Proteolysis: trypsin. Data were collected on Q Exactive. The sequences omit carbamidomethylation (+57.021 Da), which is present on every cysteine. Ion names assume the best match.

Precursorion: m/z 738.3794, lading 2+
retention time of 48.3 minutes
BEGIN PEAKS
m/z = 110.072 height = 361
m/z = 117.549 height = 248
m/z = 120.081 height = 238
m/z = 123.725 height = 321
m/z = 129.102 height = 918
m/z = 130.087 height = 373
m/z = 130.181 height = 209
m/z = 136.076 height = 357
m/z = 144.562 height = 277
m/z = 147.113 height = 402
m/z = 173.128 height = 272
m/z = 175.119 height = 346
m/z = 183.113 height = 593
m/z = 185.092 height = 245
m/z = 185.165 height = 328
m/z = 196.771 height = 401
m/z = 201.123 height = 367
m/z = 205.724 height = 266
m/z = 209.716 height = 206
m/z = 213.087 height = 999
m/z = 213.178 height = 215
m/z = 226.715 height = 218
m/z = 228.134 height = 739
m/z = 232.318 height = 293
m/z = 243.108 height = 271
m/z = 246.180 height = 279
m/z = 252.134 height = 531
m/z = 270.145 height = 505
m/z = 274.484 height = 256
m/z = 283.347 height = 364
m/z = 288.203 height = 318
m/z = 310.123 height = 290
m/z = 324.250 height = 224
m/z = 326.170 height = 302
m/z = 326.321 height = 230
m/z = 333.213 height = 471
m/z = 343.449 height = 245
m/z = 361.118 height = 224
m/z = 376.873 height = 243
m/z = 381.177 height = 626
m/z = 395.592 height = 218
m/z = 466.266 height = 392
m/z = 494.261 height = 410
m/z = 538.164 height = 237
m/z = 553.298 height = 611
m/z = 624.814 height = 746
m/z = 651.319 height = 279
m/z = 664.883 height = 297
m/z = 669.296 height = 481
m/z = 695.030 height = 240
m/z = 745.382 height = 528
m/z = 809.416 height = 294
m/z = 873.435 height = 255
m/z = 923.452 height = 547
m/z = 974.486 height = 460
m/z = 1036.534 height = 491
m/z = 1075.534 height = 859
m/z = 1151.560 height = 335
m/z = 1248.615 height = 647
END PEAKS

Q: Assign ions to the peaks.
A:
m/z 129.102: y1-H2O
m/z 130.087: y1-NH3
m/z 136.076: immonium Y
m/z 147.113: y1
m/z 228.134: b2
m/z 246.180: y2
m/z 326.170: internal-PDL
m/z 333.213: y3
m/z 553.298: b5
m/z 624.814: y11++
m/z 809.416: y7
m/z 923.452: b8
m/z 1036.534: y9
m/z 1151.560: y10
m/z 1248.615: y11

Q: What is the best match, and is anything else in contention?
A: INPDLNQQGYSVK (prob. 0.99)

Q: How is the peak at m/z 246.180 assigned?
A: That's y2 at m/z 246.180, in other words the last 2 residues (VK), charge 1+.

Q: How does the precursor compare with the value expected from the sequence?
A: Using the theoretical m/z of 738.3781, one obtains an error of +1.8 ppm.

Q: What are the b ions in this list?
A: b2, b5 and b8.